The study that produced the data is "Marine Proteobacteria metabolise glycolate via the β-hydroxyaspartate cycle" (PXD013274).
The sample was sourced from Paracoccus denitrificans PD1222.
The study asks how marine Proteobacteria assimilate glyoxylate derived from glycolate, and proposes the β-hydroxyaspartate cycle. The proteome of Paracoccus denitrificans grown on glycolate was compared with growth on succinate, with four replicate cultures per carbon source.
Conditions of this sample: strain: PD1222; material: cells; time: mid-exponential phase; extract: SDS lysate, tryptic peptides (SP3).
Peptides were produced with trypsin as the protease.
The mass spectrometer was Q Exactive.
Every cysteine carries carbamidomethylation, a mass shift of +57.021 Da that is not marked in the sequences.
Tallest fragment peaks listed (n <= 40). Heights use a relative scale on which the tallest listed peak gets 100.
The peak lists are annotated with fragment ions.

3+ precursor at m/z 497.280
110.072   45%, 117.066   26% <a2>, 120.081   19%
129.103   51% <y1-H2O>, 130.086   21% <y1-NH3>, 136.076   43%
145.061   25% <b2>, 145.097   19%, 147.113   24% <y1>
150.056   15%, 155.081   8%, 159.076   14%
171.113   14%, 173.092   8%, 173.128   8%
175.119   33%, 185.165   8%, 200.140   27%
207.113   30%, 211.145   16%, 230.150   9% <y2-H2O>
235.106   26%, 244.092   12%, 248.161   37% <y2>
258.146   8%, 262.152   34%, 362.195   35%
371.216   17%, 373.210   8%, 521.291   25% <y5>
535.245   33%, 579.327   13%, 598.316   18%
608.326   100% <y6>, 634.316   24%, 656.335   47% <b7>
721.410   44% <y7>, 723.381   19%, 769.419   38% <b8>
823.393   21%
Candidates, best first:
- SGPTKGQILSSSVTK (confidence 99%)
Modifications: none; Chemical formula: C63H112N18O23; Calculated mass: 1488.8148 Da; Matched intensity: 43%; Bonds covered: 7 of 14; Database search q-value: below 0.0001; Taxon: Paracoccus denitrificans; Measured neutral mass: 1488.818 Da